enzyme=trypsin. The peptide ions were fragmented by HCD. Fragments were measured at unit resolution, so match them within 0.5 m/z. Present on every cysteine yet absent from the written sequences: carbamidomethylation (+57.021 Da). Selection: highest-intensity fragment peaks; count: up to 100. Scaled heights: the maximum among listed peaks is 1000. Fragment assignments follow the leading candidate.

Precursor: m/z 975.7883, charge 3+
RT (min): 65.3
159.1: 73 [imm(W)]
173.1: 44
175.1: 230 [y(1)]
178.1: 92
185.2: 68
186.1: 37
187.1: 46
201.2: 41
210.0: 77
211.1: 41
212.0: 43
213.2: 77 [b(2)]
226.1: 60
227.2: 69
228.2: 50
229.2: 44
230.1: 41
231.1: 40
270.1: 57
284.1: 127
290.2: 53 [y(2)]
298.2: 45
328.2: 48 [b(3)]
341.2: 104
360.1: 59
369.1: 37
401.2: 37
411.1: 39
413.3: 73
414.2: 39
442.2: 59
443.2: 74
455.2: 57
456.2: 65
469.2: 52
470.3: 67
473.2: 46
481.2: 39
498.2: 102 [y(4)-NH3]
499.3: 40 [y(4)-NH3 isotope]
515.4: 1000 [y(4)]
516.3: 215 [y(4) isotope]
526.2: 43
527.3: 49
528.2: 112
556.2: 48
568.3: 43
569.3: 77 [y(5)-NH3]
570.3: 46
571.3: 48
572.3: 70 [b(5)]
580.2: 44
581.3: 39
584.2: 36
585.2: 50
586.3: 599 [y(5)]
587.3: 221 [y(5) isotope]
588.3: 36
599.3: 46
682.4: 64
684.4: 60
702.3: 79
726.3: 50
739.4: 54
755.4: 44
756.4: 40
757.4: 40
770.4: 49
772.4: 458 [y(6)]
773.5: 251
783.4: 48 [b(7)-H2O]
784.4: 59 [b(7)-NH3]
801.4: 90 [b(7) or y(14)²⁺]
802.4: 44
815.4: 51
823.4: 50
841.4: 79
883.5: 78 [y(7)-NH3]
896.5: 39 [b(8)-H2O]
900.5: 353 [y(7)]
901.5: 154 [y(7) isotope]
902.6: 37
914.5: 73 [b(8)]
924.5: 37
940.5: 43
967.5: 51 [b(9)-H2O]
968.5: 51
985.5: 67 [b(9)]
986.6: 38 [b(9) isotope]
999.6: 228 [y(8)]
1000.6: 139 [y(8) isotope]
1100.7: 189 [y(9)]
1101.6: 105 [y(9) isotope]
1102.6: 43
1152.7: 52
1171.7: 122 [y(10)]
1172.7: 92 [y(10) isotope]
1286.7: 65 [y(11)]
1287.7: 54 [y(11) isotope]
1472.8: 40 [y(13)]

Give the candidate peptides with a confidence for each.
VLDDETQLAGGAGPEGEDATVQWAPQDR
P(correct): 99%

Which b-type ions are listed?
b2, b3, b5, b8 and b9.

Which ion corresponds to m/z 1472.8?
You are looking at y(13) at m/z 1472.8, which corresponds to the last 13 residues (GEDATVQWAPQDR), charge 1+.

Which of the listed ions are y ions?
y1, y2, y4, y5, y6, y7, y8, y9, y10, y11 and y13.

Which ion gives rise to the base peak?
You are looking at y(4) at m/z 515.4, which corresponds to the last 4 residues (PQDR), charge 1+.